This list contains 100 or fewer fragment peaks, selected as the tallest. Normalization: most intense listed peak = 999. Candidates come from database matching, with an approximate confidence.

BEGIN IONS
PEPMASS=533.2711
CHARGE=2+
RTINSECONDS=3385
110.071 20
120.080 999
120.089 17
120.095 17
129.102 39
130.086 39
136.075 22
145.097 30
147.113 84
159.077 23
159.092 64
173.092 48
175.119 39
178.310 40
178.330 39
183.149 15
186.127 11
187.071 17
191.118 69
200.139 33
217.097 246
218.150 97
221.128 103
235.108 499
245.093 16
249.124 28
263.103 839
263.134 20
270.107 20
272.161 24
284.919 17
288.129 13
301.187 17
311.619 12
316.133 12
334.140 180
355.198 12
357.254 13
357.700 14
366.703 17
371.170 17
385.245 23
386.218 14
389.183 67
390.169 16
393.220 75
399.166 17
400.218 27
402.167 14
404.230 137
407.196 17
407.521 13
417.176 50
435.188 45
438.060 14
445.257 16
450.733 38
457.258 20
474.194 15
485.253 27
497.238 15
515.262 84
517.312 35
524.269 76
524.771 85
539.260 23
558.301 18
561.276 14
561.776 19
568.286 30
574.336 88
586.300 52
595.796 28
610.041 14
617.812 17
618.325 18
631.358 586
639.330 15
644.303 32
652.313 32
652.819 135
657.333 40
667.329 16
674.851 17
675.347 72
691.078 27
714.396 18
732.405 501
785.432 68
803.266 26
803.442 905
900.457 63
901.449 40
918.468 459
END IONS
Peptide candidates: {"FDATGGLWAK": "confident, 99%"}
Monoisotopic mass: 1064.5291 Da; Share of listed intensity explained: 78%; Bond coverage: 9 of 9; Specificity: one end was not made by the enzyme
Interpreted peaks:
120.080 → Imm-F
129.102 → y1-H2O
130.086 → y1-NH3
145.097 → int(AT-CO)
147.113 → y1
159.077 → int(TG)
159.092 → Imm-W
173.092 → int(AT)
187.071 → int(DA)
200.139 → y2-H2O
218.150 → y2
235.108 → a2
245.093 → b2-H2O
263.103 → b2
316.133 → b3-H2O
334.140 → b3
357.700 → y7-H2O^2
366.703 → y7^2
386.218 → y3-H2O
393.220 → y8-H2O^2
404.230 → y3
407.196 → a4
417.176 → b4-H2O
435.188 → b4
450.733 → y9-H2O^2
474.194 → b5-H2O
517.312 → y4
524.269 → precursor-H2O^2
524.771 → precursor-H2O^2+i
574.336 → y5
631.358 → y6
644.303 → b7-H2O
714.396 → y7-H2O
732.405 → y7
785.432 → y8-H2O
803.442 → y8
900.457 → y9-H2O
901.449 → y9-NH3
918.468 → y9

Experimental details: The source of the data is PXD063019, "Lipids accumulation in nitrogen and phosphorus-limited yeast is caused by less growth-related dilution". The study's record names Yarrowia lipolytica and Rhodotorula toruloides. Conditions of this sample: strain: IFO0880; material: cells; method: label-free data-dependent acquisition, Orbitrap Fusion Lumos. Protein digestion was performed with trypsin. Fragmentation = HCD.